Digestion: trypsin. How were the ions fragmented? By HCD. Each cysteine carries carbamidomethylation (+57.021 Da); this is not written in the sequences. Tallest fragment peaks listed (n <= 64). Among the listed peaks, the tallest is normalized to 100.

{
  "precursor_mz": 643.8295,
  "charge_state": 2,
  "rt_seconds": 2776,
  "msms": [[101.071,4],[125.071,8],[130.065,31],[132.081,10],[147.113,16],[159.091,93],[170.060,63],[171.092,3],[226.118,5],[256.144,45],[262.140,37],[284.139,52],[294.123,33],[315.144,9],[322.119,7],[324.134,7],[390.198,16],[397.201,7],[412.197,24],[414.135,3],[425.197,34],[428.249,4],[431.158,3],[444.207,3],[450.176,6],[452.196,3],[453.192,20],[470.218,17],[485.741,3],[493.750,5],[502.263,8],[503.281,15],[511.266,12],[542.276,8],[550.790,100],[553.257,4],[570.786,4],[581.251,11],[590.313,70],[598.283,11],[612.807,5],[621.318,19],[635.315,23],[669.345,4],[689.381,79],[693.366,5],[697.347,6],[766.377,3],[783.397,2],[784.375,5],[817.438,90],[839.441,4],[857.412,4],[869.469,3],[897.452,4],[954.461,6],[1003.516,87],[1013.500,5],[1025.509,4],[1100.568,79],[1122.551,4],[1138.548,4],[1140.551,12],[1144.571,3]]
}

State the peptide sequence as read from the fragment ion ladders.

The precursor, m/z 643.8295 with charge state 2+, has neutral mass 1285.644 Da.

y series from the C-terminal end, starting value H2O + H+ (19.018):
y1 147.113: +128.095 = K
y2 262.140: +115.027 = D
y3 390.198: +128.058 = Q
y4 503.281: +113.083 = L/I
y5 590.313: +87.032 = S
y6 689.381: +99.068 = V
y7 817.438: +128.057 = Q
y8 1003.516: +186.078 = W
y9 1100.568: +97.052 = P
MH+ minus the last y ion: 186.08 = W

b ions read from the N-terminal end; the starting point is a proton (1.007):
b2 284.139: +283.132 = a gap that could be P + W
b3 470.218: +186.079 = W
b5 697.347: +227.129 = a gap that could be A + R, or L/I + N, or Q + V
b6 784.375: +87.028 = S
b7 897.452: +113.077 = L/I
b8 1025.509: +128.057 = Q
b9 1140.551: +115.042 = D
Between the last b ion and the whole peptide (MH+ - H2O): 128.09 = K

WPWQVSLQDK is the matched peptide, and its calculated mass is 1285.646 Da. The masses do not tell L from I, so that choice is not read from the ladders.

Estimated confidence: almost certain
Annotated peaks: Q immonium at 101.07 | y1+ at 147.11 | W immonium at 159.09 | a2+ at 256.14 | y2+ at 262.14 | b2+ at 284.14 | internal WQ at 315.14 | y3+ at 390.20 | internal PWQ at 412.20 | internal QVSL at 428.25 | internal SLQD at 444.21 | b3+ at 470.22 | y8-NH3++ at 493.75 | y8++ at 502.26 | y4+ at 503.28 | internal PWQV at 511.27 | y9-NH3++ at 542.28 | y9++ at 550.79 | b4-NH3+ at 581.25 | y5+ at 590.31 | prec-NH3++ at 635.32 | a5+ at 669.35 | y6+ at 689.38 | b5+ at 697.35 | b6+ at 784.38 | y7+ at 817.44 | a7+ at 869.47 | b7+ at 897.45 | y8+ at 1003.52 | b8+ at 1025.51 | y9+ at 1100.57 | b9+ at 1140.55